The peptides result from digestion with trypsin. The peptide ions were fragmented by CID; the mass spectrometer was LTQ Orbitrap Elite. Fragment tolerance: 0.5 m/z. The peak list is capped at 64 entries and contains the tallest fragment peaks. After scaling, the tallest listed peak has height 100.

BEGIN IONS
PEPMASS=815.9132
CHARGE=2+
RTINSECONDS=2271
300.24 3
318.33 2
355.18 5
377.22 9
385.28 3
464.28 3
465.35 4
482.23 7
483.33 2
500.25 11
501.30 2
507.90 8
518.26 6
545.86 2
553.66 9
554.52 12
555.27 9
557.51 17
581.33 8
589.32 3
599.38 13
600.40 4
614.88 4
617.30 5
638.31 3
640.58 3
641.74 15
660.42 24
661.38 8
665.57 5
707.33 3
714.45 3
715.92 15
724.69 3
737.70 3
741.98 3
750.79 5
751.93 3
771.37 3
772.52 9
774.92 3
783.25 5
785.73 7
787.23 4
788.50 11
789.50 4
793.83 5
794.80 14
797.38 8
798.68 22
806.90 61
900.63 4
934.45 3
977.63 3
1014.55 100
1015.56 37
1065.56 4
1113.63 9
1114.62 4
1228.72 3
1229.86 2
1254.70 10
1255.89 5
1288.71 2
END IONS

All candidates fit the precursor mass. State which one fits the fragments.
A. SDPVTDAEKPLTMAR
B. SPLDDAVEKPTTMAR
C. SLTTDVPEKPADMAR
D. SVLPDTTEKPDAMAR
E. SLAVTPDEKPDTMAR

Select C (SLTTDVPEKPADMAR). How many b and y ions does each candidate match? 8 for A, 4 for B, 16 for C, 8 for D and 4 for E.

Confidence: 0.99
Marked peaks: 377.22 is y3, 660.42 is y6, 788.50 is y7, 1014.55 is y9, 507.90 is y9²⁺, 1113.63 is y10, 557.51 is y10²⁺, 1228.72 is y11, 614.88 is y11²⁺, 665.57 is y12²⁺, 715.92 is y13²⁺, 772.52 is y14²⁺, 518.26 is b5, 617.30 is b6, 714.45 is b7, 1254.70 is b12, 771.37 is y7-NH3, 385.28 is b4-H2O, 500.25 is b5-H2O, 599.38 is b6-H2O, 589.32 is a6, 806.90 is parent-H2O²⁺, 600.40 is b6-H2O 13C, 661.38 is y6 13C, 789.50 is y7 13C, 1015.56 is y9 13C, 1114.62 is y10 13C, 1229.86 is y11 13C, 1255.89 is b12 13C